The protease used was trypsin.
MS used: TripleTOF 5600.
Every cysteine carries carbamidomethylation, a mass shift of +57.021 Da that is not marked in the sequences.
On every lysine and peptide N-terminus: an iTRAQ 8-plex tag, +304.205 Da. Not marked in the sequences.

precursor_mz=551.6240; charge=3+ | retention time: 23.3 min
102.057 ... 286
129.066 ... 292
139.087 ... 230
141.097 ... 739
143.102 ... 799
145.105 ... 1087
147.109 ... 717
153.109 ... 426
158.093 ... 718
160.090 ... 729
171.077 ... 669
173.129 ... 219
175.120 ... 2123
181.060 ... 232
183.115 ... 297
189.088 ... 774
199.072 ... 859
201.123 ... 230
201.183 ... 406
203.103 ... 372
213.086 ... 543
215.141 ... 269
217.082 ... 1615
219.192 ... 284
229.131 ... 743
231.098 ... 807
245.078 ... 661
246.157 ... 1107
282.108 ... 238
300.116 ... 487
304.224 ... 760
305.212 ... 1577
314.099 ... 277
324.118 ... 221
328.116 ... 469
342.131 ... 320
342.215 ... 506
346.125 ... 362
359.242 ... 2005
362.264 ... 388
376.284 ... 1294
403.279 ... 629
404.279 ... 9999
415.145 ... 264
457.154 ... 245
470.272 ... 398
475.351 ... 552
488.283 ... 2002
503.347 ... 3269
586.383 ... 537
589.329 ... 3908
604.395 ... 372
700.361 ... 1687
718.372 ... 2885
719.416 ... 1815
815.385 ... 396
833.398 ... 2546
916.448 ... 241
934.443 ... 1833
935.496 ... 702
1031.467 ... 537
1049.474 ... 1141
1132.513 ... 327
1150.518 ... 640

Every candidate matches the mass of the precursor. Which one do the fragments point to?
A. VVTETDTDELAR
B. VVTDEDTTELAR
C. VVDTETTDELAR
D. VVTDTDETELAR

The answer is VVTDTDETELAR, option D. Matching b and y ions: 9 for A, 12 for B, 9 for C and 15 for D.

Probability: 0.99
What each peak is:
mz,ion
175.12,y1 +R
246.16,y2 +A
359.24,y3 +L
488.28,y4 +E
589.33,y5 +T
718.37,y6 +E
833.40,y7 +D
934.44,y8 +T
1049.47,y9 +D
1150.52,y10 +T
404.28,b1 +V
503.35,b2 +V
604.40,b3 +T
719.42,b4 +D
935.50,b6 +TD
158.09,y1-NH3
229.13,y2-NH3
342.22,y3-NH3
470.27,y4-H2O
700.36,y6-H2O
815.39,y7-H2O
1031.47,y9-H2O
1132.51,y10-H2O
586.38,b3-H2O
376.28,a1
475.35,a2
173.13,internal-VT-CO
189.09,internal-TD-CO
199.07,internal-TD-H2O
201.12,internal-VT
203.10,internal-ET-CO
213.09,internal-ET-H2O
217.08,internal-TD
231.10,internal-ET
245.08,internal-DE
328.12,internal-TDE-H2O
346.13,internal-TDE
305.21,whole tag